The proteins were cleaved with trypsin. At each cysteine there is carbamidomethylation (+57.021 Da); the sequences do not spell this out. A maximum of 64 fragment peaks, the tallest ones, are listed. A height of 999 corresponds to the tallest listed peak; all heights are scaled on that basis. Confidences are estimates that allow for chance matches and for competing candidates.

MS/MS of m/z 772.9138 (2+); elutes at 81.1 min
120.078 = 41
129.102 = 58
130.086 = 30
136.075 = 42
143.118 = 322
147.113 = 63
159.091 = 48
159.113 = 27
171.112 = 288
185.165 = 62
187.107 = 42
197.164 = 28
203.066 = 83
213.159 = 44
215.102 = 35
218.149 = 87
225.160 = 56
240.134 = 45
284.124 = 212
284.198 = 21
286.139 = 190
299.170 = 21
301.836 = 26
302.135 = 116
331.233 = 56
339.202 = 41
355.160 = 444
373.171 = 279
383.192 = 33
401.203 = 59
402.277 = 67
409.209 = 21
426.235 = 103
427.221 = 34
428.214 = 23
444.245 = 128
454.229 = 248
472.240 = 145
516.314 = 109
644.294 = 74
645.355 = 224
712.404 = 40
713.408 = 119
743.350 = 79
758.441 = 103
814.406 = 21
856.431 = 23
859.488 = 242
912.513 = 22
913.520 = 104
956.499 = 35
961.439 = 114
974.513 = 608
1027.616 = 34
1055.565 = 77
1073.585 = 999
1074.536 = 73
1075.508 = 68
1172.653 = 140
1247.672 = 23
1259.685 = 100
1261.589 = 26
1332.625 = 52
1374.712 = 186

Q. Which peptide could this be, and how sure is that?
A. AVDSVVDTIENALAK
Match probability: 0.99
Alternatives: -

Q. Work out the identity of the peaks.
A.
1073.585 y10
974.513 y9
355.160 b4-H2O
143.118 a2
171.112 b2
373.171 b4
454.229 b5-H2O
859.488 y8
645.355 y6
284.124 int(VDS-H2O)
286.139 b3
1374.712 y13
472.240 b5
1172.653 y11
444.245 a5
302.135 int(VDS)
516.314 y5
758.441 y7
1259.685 y12
218.149 y2
203.066 int(DS)
1055.565 y10-H2O
147.113 y1
401.203 int(VDSV)
129.102 y1-H2O
331.233 y3
187.107 int(SV)
215.102 int(VD)
956.499 y9-H2O
130.086 y1-NH3
159.113 int(SV-CO)
428.214 int(IENA)
299.170 int(NAL)

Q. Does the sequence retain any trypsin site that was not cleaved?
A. None were missed.

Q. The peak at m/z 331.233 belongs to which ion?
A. That peak, m/z 331.233, is y3: the last 3 residues (LAK), charge 1+.

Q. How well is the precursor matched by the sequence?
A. Theory gives m/z 772.9120; the error is then +2.4 ppm.